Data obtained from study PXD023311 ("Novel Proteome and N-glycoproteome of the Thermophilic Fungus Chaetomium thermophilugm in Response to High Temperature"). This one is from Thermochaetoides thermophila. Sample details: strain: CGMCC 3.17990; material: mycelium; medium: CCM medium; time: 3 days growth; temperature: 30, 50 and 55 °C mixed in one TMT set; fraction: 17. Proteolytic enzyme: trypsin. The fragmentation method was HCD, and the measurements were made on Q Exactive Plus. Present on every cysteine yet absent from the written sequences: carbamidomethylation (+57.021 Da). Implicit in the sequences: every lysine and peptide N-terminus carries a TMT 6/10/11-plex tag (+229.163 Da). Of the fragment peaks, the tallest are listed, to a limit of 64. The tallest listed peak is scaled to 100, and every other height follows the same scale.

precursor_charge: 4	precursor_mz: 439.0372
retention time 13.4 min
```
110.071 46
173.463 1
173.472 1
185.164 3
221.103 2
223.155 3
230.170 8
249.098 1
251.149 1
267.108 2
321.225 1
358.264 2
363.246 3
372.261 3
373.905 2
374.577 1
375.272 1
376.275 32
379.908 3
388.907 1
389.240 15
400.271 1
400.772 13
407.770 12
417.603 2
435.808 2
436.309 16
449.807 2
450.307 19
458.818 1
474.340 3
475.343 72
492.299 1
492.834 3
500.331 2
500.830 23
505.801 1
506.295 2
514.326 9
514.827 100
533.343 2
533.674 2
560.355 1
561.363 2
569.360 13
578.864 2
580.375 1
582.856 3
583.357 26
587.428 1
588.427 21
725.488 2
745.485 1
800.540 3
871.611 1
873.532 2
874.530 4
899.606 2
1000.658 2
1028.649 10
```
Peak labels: y1 +K 376.275, y2 +V 475.343, y3 +I 588.427, y4 +H 725.488, y4^2 363.246, b1 +K 587.428, b3^2 +GV 372.261, b4 +G 800.540, b4^2 400.772, b5 +V 899.606, b5^2 450.307, b6 +E 1028.649, b6^2 514.827, b7^2 +H 583.357, b7^3 389.240, y1-H2O 358.264, a5 871.611, a6 1000.658, internal HI-CO 223.155, internal EH-H2O 249.098, internal HI 251.149, internal EH 267.108, immonium H 110.071, intact tag 230.170
Peptide: KGVGVEHIVK
Match confidence: 0.99
Other contenders: nothing close
Elemental formula: C72[13C]12H144N17[15N]3O19
Theoretical neutral mass: 1752.1230 Da
Mass error: -1.9 ppm
Explained intensity: 75%
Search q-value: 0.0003
Measured neutral mass: 1752.120 Da
Residues whose order the peaks leave open: G2-V3